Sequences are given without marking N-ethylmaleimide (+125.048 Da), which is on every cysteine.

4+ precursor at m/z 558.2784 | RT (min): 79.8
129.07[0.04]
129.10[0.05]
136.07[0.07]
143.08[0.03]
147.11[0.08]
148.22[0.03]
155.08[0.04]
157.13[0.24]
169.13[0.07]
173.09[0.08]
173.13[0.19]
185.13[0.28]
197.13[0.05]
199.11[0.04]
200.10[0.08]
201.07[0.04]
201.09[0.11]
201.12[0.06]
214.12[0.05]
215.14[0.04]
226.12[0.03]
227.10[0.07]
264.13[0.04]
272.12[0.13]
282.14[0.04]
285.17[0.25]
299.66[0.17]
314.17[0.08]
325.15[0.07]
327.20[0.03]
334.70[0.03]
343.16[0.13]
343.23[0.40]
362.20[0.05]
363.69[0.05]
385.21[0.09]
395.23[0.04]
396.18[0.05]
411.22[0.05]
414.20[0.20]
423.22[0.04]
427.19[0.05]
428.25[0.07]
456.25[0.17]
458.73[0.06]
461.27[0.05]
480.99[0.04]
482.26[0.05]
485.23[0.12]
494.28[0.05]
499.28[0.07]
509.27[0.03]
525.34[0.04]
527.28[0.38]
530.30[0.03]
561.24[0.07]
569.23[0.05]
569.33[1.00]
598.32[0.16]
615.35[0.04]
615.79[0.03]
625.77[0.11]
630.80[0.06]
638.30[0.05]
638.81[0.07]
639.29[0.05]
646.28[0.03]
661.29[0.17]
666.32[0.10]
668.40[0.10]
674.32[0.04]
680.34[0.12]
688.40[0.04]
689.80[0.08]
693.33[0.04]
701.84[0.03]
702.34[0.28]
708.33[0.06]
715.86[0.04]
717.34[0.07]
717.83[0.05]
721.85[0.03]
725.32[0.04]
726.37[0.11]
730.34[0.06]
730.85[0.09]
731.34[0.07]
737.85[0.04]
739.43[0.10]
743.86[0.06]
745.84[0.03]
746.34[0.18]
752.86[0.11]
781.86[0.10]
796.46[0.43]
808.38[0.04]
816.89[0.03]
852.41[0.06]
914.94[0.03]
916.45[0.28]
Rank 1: IAEAAAAQASALEALGAVPEPVK with an iron(III) ion in place of three protons (+52.911 Da); the site is not settled
P(correct): 90%
Competing matches: none in contention
Precursor neutral mass: 2229.084 Da
Labelled peaks: 569.33: y5 | 796.46: y8 | 343.23: y3 | 527.28: b6 | 185.13: b2 | 285.17: y5^2+ | 157.13: a2 | 456.25: b5 | 598.32: b7 | 272.12: internal-AEA | 343.16: internal-AEAA | 201.09: internal-AE | 752.86: y15^2+ | 726.37: b8 | 668.40: y6 | 739.43: y7 | 385.21: b4 | 200.10: internal-AQ | 147.11: y1 | 314.17: b3 | 173.09: internal-AE-28 | 499.28: a6 | 717.34: y14^2+ | 169.13: internal-VP-28 | 638.81: y12^2+ isotope | 428.25: a5 | 227.10: internal-PE | 852.41: y17^2+ | 708.33: y14-18^2+ | 743.86: y15-18^2+ | 197.13: internal-VP | 638.30: y12^2+ | 129.10: y1-18 | 214.12: internal-AAA | 808.38: y16-17^2+ | 129.07: internal-GA | 423.22: internal-VPEP | 199.11: internal-PE-28 | 143.08: internal-AA | 509.27: b6-18 | 914.94: y19-17^2+ | 816.89: y16^2+ | 334.70: y6^2+

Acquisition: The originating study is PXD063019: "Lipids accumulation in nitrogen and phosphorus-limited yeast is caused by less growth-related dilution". Species in the dataset: Yarrowia lipolytica and Rhodotorula toruloides. Sample details: strain: IFO0880; material: cells; method: label-free data-dependent acquisition, Orbitrap Fusion Lumos. Enzyme: trypsin. The technique used to fragment the peptides was HCD.